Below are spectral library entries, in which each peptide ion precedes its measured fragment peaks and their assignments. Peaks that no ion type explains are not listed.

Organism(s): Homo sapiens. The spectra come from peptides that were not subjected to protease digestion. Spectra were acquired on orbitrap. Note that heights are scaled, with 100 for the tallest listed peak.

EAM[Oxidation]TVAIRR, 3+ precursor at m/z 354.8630
74.060	16	immonium T
84.045	31	immonium E-H2O
86.097	13	immonium L/I
102.055	14	a1
104.053	9	immonium M
112.087	7	immonium R-NH3
173.092	11	a2
173.129	19	int(TV-CO)
175.119	25	y1
183.077	26	b2-H2O
183.113	4	int(TV-H2O)
201.123	5	int(TV)
222.656	1	y3 2+
284.125	2	b3-CH4SO
330.112	9	b3-H2O
427.277	2	y3-NH3
431.160	1	b4-H2O
435.268	10	y8-CH4SO 2+
467.268	2	y8 2+
498.315	13	y4-NH3
515.338	53	y4
614.409	64	y5
697.448	69	y6-H2O
715.456	100	y6
798.494	57	y7-CH4SO
844.480	10	y7-H2O
862.494	27	y7
Estimated probability: 0.99

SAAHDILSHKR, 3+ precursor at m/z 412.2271
86.097	25	immonium L/I
88.040	1	immonium D
110.072	32	immonium H
112.087	2	immonium R-NH3
131.082	47	a2
159.077	32	b2
175.119	23	y1
181.109	6	int(AH-CO)
201.124	5	int(LS)
209.104	16	int(AH)
220.640	9	y3 2+
225.097	2	int(SH)
229.117	2	int(DI)
253.093	12	int(HD)
264.157	7	y4 2+
286.187	1	y2-NH3
303.214	13	y2
320.697	5	y5 2+
324.131	11	int(AHD)
339.180	2	a4
353.191	1	int(SHK)
367.170	1	b4
377.237	4	y6 2+
434.754	14	y7 2+
437.211	3	int(AHDI)
440.273	15	y3
482.198	17	b5
494.277	2	y8-H2O 2+
509.290	6	y4-H2O
510.271	2	y4-NH3
527.306	43	y4
567.285	4	a6
574.325	14	y10 2+
577.272	1	b6-H2O
595.282	14	b6
622.382	1	y5-H2O
640.388	22	y5
708.357	2	b7
753.474	18	y6
777.387	1	b8-H2O
851.474	1	y7-NH3
868.501	42	y7
1005.557	100	y8
1076.595	82	y9
1147.634	27	y10
Estimated probability: 0.99

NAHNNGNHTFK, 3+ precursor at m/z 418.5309
87.055	18	a1
110.071	94	immonium H
129.102	51	y1-H2O
130.086	28	y1-NH3
147.114	67	y1
158.093	100	a2
169.061	6	b2-NH3
186.087	13	b2
266.648	32	y4 2+
294.181	45	y2
305.136	20	b3-H2O
356.838	48	y9 3+
366.152	20	int(HNN)
380.514	9	y10 3+
395.228	46	y3
409.200	8	y7 2+
420.166	7	b4-NH3
423.173	6	int(HNNG)
430.182	18	b8 2+
480.702	9	b9 2+
514.281	6	y4-H2O
525.747	8	y9-H2O 2+
526.239	19	y9-NH3 2+
532.290	31	y4
570.266	6	y10 2+
591.221	6	b6-NH3
608.259	7	b6
703.355	11	y6
722.293	9	b7
800.369	6	y7-NH3
817.405	11	y7
914.401	28	y8-NH3
931.435	13	y8
942.389	21	b9-H2O
1068.496	82	y9
Estimated probability: 0.99

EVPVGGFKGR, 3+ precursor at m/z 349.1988
84.045	4	immonium E-H2O
84.081	4	immonium K-NH3
102.055	4	a1
120.081	11	immonium F
169.134	42	int(VP-CO)
175.119	4	y1
197.129	10	int(VP)
201.124	31	a2
211.108	4	b2-H2O
229.118	3	b2
232.141	8	y2
254.153	3	y4 2+
282.666	3	y5 2+
360.235	5	y3
507.303	1	y4
564.322	5	y5
604.319	3	y6-NH3
621.347	100	y6
720.414	55	y7
817.468	91	y8
Estimated probability: 0.99

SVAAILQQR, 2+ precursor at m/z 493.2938
72.082	13	immonium V
84.045	3	immonium Q-NH3
86.097	24	immonium L/I
112.087	1	immonium R-NH3
143.082	4	int(AA)
143.118	5	int(VA-CO)
157.134	3	int(AI-CO)
159.113	83	a2
171.114	6	int(VA)
175.120	8	y1
185.129	2	int(AI)
187.108	86	b2
240.136	2	b3-H2O
242.151	2	int(LQ)
256.166	5	int(AAI)
258.145	27	b3
286.150	4	y2-NH3
301.187	2	a4
303.177	4	y2
311.172	4	b4-H2O
329.180	12	b4
424.257	2	b5-H2O
431.237	22	y3
527.297	2	y4-NH3
544.321	55	y4
657.406	39	y5
728.445	39	y6
782.455	2	y7-NH3
799.483	100	y7
Estimated probability: 0.99